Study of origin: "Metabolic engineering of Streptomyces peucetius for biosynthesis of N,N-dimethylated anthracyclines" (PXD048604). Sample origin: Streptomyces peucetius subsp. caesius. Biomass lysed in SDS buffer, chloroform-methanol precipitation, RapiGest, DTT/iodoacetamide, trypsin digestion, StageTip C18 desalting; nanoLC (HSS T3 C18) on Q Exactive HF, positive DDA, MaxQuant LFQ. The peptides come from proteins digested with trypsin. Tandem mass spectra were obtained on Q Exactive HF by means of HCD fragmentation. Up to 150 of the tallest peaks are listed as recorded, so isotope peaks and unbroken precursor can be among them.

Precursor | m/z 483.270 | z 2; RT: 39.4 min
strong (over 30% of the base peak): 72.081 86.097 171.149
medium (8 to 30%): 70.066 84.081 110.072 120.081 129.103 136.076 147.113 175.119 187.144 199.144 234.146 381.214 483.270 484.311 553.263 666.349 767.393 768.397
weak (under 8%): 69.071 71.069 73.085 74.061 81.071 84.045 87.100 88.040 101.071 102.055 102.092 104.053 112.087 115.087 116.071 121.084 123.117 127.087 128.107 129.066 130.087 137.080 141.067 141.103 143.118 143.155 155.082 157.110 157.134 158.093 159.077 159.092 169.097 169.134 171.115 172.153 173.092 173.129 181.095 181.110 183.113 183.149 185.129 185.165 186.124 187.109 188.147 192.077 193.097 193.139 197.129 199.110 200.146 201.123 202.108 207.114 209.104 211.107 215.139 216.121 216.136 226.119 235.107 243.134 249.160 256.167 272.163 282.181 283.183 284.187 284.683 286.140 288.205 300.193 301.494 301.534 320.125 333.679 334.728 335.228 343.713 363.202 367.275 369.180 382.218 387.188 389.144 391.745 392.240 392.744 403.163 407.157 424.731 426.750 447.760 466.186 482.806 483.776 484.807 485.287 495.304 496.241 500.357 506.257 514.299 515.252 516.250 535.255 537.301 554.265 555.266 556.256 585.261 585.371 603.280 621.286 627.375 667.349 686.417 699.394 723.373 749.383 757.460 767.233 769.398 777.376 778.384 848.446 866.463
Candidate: VVTIGDFSK (very high)
PTMs: none
Calculated monoisotopic mass: 964.5229 Da
Explained intensity: 70%
Neutral mass: 964.525 Da
Fragment matches: 72.081 immonium V, 171.149 a2, 86.097 immonium L/I, 199.144 b2, 553.263 y5, 767.393 y7, 187.144 internal TI-CO, 129.103 y1-H2O, 381.214 y3, 120.081 immonium F, 84.081 immonium K-NH3, 234.146 y2, 483.270 precursor^2, 147.113 y1, 768.397 y7+i, 666.349 y6, 215.139 internal TI, 554.265 y5+i, 172.153 a2+i, 282.181 b3-H2O, 201.123 internal VT, 130.087 y1-NH3, 74.061 immonium T, 197.129 internal TI-H2O, 300.193 b3, 73.085 immonium V+i, 483.776 precursor^2+i, 382.218 y3+i, 387.188 internal TIGD, 424.731 y8-H2O^2, 235.107 internal FS, 496.241 y4, 667.349 y6+i, 173.129 internal VT-CO, 200.146 b2+i, 207.114 internal FS-CO, 183.113 internal VT-H2O, 286.140 internal IGD, 749.383 y7-H2O, 320.125 internal GDF, 216.136 y2-H2O, 188.147 internal TI-CO+i, 87.100 immonium L/I+i, 769.398 y7+2i, 88.040 immonium D, 407.157 internal GDFS, 535.255 y5-H2O, 272.163 internal TIG, 555.266 y5+2i, 866.463 y8, 121.084 immonium F+i, 848.446 y8-H2O, 283.183 b3-H2O+i, 333.679 y6^2, 363.202 y3-H2O